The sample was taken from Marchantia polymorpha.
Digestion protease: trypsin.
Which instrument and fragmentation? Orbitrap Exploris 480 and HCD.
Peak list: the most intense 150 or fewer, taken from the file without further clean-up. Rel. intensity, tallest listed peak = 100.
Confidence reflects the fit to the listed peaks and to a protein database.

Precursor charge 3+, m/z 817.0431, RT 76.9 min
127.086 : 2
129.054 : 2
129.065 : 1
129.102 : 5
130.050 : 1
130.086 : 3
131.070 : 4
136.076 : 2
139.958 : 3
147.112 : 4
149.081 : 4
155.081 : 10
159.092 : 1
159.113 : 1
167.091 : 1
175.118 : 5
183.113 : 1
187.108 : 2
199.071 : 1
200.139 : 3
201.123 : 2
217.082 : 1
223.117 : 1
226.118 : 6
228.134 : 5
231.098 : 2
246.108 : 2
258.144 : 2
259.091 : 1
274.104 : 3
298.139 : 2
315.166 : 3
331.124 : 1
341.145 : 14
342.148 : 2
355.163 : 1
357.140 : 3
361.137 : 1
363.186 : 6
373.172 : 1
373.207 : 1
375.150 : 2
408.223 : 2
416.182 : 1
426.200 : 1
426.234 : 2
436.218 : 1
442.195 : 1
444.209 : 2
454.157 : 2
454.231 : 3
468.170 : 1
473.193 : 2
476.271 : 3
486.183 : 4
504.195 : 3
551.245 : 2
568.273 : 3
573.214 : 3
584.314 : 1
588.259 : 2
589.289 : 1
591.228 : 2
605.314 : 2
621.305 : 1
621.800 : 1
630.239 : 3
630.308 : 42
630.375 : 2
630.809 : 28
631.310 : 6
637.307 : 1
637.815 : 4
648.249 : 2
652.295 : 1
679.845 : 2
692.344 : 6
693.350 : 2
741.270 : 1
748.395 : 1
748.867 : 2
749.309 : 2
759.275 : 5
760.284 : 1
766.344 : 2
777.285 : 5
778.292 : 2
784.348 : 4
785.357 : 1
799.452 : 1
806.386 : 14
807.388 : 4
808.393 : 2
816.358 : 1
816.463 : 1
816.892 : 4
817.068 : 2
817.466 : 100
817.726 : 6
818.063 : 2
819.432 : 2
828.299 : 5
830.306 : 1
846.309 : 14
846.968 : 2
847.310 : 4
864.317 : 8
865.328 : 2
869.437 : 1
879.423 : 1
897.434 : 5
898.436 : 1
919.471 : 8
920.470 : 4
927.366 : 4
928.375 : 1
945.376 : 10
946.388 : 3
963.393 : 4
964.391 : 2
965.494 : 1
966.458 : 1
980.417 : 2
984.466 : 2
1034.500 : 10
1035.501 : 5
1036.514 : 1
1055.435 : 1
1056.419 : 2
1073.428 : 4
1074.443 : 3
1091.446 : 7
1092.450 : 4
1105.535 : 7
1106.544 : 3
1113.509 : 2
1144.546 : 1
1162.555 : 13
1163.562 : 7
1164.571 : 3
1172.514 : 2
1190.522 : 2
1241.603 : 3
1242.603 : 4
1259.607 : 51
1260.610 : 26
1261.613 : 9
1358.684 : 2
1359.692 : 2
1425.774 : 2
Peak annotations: 147.112: y_1, 363.186: y_3, 476.271: y_4, 605.314: y_5, 692.344: y_6, 806.386: y_7, 919.471: y_8, 1034.500: y_9, 1105.535: y_10, 1162.555: y_11, 1259.607: y_12, 630.308: y_12++, 1358.684: y_13, 679.845: y_13++, 246.108: b_3, 375.150: b_4, 504.195: b_5, 591.228: b_6, 648.249: b_7, 777.285: b_8, 864.317: b_9, 963.393: b_10, 1091.446: b_11, 1190.522: b_12, 129.102: y_1-H2O, 130.086: y_1-NH3, 258.144: y_2-H2O, 1144.546: y_11-H2O, 1241.603: y_12-H2O, 621.305: y_12-H2O++, 621.800: y_12-NH3++, 357.140: b_4-H2O, 486.183: b_5-H2O, 573.214: b_6-H2O, 630.239: b_7-H2O, 759.275: b_8-H2O, 846.309: b_9-H2O, 945.376: b_10-H2O, 1073.428: b_11-H2O, 1172.514: b_12-H2O, 127.086: int(PG-CO), 129.065: int(GA), 155.081: int(PG), 159.113: int(SV-CO), 183.113: int(LS-H2O), 187.108: int(SV), 199.071: int(ES-H2O), 200.139: int(VQ-CO), 201.123: int(LS), 217.082: int(ES), 226.118: int(PGA), 228.134: int(VQ), 231.098: int(TE), 259.091: int(EE), 274.104: int(ESG), 315.166: int(SVQ), 331.124: int(NSE), 341.145: int(PGAD), 361.137: int(SGES), 373.172: int(GESV), 444.209: int(ESVQ), 454.231: int(PGADI), 568.273: int(PGADIN), 342.148: int(PGAD) iso1, 630.809: y_12++ iso1, 631.310: y_12++ iso2, 693.350: y_6 iso1, 760.284: b_8-H2O iso1, 778.292: b_8 iso1, 807.388: y_7 iso1, 808.393: y_7 iso2, 847.310: b_9-H2O iso1, 865.328: b_9 iso1, 920.470: y_8 iso1, 964.391: b_10 iso1, 1035.501: y_9 iso1, 1092.450: b_11 iso1, 1106.544: y_10 iso1, 1163.562: y_11 iso1, 1164.571: y_11 iso2, 1242.603: y_12-H2O iso1, 1260.610: y_12 iso1, 1261.613: y_12 iso2, 1359.692: y_13 iso1
Call: SGTEESGESVQVPGADINSELSEK - firm
Chemical formula: C99H161N27O45
Monoisotopic mass: 2448.1140 Da
Mass error: -2.7 ppm
Source protein: TATA element modulatory factor 1 TATA binding domain-containing protein (AXG93_3017s1040, A0A176WHG9)
Position in protein: 127-150
Neutral mass: 2448.107 Da
Order taken from the database: S1-T3, S22-E23